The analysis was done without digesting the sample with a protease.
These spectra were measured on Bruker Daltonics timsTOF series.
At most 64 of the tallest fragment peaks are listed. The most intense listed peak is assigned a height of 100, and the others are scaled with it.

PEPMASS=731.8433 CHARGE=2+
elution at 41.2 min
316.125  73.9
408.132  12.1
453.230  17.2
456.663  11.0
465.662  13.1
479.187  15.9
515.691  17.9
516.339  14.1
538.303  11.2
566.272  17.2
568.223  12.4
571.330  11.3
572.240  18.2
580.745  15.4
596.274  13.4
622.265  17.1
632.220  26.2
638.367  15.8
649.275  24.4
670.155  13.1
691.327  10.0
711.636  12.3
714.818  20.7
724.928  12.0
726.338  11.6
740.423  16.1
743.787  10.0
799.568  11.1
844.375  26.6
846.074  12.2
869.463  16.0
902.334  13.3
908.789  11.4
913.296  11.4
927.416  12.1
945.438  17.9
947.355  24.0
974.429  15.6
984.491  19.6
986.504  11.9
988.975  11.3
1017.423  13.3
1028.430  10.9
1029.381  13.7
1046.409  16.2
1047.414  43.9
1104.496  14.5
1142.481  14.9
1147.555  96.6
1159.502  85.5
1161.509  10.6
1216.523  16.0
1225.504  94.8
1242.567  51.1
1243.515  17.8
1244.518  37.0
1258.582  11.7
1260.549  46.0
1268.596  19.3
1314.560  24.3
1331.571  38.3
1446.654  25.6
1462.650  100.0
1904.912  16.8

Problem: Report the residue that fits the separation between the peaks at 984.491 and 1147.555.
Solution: The gap equals 163.064 and corresponds to tyrosine (Y), which has a residue mass of 163.063.

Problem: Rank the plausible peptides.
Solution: WEYDESHVITAL
Confidence: 99%

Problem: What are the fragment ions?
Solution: b2 at 316.125, EYD internal at 408.132, b3 at 479.187, y5 at 516.339, y7 at 740.423, y8 at 869.463, b7 at 947.355, y9 at 984.491, b8 at 1046.409, y10 at 1147.555, b9 at 1159.502, y11-H2O at 1258.582, b10 at 1260.549, b11 at 1331.571

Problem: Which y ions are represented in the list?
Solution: y5, y7, y8, y9 and y10.

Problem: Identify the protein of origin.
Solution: Serine/threonine/tyrosine-interacting-like protein 1 (STYXL1, Q9Y6J8), residues 40 to 51.

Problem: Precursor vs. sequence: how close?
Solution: Expected m/z 731.8461; deviation -3.8 ppm.